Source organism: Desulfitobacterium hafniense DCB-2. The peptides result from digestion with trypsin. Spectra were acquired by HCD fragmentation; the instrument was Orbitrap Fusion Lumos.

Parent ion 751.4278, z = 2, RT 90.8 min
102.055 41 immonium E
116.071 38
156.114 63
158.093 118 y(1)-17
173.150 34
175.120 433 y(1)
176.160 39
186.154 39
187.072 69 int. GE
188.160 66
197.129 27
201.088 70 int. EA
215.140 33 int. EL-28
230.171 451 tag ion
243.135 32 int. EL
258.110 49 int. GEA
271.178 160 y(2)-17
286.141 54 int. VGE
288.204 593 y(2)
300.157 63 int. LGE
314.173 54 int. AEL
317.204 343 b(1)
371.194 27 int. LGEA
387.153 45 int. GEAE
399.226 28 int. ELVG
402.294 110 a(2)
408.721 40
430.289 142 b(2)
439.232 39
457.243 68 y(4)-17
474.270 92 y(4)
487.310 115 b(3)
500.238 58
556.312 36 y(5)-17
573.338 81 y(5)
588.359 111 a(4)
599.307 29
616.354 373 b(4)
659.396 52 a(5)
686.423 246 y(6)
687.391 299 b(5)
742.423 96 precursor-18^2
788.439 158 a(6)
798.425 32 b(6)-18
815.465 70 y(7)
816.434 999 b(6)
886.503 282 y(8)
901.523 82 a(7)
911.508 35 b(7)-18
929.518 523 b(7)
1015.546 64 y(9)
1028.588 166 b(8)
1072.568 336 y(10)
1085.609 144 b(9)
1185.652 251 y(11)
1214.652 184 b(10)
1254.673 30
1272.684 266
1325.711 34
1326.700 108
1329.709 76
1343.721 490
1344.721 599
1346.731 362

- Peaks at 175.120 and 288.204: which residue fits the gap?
  The residue mass of leucine or isoleucine (L/I) is 113.084, which matches the gap of 113.084.

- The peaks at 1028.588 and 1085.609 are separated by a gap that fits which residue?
  The difference is 57.021, which corresponds to glycine (G), residue mass 57.021.

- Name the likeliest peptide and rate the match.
  (+229.16)-SLGEAELVGELR
Estimated confidence: confident, 99%

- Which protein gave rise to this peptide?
  Fatty acid biosynthesis transcriptional regulator (Dhaf_3822, B8FRS8), residues 68 to 79.

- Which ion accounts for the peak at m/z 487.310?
  Ion b(3) is the peak at m/z 487.310: the first 3 residues (SLG), charge 1+.